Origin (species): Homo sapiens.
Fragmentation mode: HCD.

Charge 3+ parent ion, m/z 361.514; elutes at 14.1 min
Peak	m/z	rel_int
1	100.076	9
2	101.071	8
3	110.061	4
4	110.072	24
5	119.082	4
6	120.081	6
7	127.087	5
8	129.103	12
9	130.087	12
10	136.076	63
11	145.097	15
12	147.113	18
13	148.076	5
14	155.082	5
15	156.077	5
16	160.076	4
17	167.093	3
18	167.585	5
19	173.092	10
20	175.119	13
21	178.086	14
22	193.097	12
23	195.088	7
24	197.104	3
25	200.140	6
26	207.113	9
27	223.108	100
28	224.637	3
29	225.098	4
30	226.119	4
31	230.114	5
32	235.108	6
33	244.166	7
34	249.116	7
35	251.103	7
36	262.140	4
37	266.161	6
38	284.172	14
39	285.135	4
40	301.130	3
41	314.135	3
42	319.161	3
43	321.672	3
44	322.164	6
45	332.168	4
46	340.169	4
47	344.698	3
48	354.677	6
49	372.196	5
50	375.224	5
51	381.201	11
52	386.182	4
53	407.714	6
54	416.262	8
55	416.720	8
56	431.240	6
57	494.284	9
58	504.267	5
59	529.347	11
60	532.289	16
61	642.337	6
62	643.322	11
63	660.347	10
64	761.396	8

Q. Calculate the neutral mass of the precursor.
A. Result 1081.520 Da; calc: (m/z − 1.00728) × 3.

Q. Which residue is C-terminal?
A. Lysine [K].

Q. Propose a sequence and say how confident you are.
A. SYATQTFHK
How sure: 99%
Close rivals: none found

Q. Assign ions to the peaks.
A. 101.071 is Q immonium, 110.072 is H immonium, 120.081 is F immonium, 129.103 is y1-H2O, 130.087 is y1-NH3, 136.076 is Y immonium, 145.097 is int AT-CO, 147.113 is y1, 155.082 is int AT-H2O, 173.092 is int AT, 207.113 is int YA-CO, 223.108 is a2, 230.114 is int TQ, 235.108 is int YA, 251.103 is b2, 266.161 is y2-H2O, 284.172 is y2, 285.135 is int FH, 321.672 is y5-H2O²⁺, 322.164 is y5-NH3²⁺, 372.196 is y6-H2O²⁺, 381.201 is y6²⁺, 386.182 is int TFH, 407.714 is y7-H2O²⁺, 416.720 is y7²⁺, 431.240 is y3, 532.289 is y4, 642.337 is y5-H2O, 643.322 is y5-NH3, 660.347 is y5, 761.396 is y6

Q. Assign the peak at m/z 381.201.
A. The m/z 381.201 peak is y6²⁺, meaning the last 6 residues (TQTFHK), charge 2+.